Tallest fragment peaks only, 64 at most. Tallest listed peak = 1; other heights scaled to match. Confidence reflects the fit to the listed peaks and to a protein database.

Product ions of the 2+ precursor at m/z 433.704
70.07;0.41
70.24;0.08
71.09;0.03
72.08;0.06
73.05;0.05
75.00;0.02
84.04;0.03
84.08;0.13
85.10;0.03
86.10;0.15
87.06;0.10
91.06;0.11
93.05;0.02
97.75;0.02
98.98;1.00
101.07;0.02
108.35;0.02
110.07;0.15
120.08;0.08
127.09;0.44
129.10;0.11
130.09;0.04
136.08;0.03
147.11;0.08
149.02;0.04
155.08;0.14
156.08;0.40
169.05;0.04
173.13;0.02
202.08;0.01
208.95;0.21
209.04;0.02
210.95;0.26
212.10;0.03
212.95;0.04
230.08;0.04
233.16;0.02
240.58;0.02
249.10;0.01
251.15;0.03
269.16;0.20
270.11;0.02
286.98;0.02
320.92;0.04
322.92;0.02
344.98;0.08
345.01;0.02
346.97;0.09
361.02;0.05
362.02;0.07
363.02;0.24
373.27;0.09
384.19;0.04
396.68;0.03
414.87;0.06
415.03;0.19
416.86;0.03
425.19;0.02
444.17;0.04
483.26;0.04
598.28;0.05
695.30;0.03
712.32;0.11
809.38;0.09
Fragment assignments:
- a2, 127.09
- Imm-P, 70.07
- y1, 156.08
- y2, 269.16
- Imm-L/I, 86.10
- Imm-H, 110.07
- b2, 155.08
- y6, 712.32
- Imm-N, 87.06
- y7, 809.38
- Imm-V, 72.08
- y5, 598.28
- y4, 483.26
- int. NDVD, 444.17
- y3, 384.19
- y7-NH3(2+), 396.68
- y6-NH3, 695.30
- y2-H2O, 251.15
- p-NH3(2+), 425.19
First choice: GPNDVDLH (0.99)
Modifications: none
Cleavages seen: 7 of 7
Residues the ladder does not order: none

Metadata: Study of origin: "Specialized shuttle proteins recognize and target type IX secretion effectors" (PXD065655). Species sampled: Flavobacterium johnsoniae. The sample: strain: CJ1827 (streptomycin-resistant derivative of ATCC 17061); material: cell lysate; medium: Casitone Yeast Extract (CYE); extract: anti-GFP co-immunoprecipitation after DSSO cross-linking. Digestion enzyme: trypsin. Acquisition was done on Q Exactive Plus. Fragment m/z values are singly charged equivalents where a charge could be assigned, and as recorded otherwise.